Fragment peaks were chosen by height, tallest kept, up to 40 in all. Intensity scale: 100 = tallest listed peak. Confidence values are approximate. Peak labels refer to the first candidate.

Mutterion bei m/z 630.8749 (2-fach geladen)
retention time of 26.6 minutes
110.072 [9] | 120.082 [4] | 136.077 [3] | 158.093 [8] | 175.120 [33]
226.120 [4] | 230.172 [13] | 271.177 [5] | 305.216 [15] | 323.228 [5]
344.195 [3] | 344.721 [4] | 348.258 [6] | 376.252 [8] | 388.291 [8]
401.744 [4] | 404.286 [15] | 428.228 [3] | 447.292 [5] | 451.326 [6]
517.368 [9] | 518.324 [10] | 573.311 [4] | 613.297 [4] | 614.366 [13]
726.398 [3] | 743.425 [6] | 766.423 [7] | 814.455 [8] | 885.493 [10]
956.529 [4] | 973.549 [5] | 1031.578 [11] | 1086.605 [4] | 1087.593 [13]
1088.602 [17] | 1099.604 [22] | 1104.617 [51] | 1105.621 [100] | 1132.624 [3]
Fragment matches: y1 +R 175.120; y7 573.311; y9 +LG 743.425; y10 +A 814.455; y11 +A 885.493; b1 +(tmtpro)-A 376.252; b2 +A 447.292; b3 +A 518.324; b10 973.549; b11 +L 1086.605; y1-17 158.093; y2-17 271.177; y8-17 613.297; y9-17 726.398; a1 348.258; whole tag 305.216
Plausible peptides:
- (tmtpro)-AAALGGGGGGLR (almost certain)
Modified residues: a TMTpro tag on the N-terminus
Formula: C47[13C]7H94N16[15N]2O16
Precursor error: +6.5 ppm
Share of listed intensity explained: 29%
Precursor neutral mass: 1259.735 Da
Stretches of unproven order: L4-G5

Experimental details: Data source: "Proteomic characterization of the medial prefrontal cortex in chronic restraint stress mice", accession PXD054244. Organism of origin: Mus musculus. Sample conditions: material: medial prefrontal cortex. Peptides were generated by digestion with trypsin. Spectrometer: Orbitrap Fusion Lumos.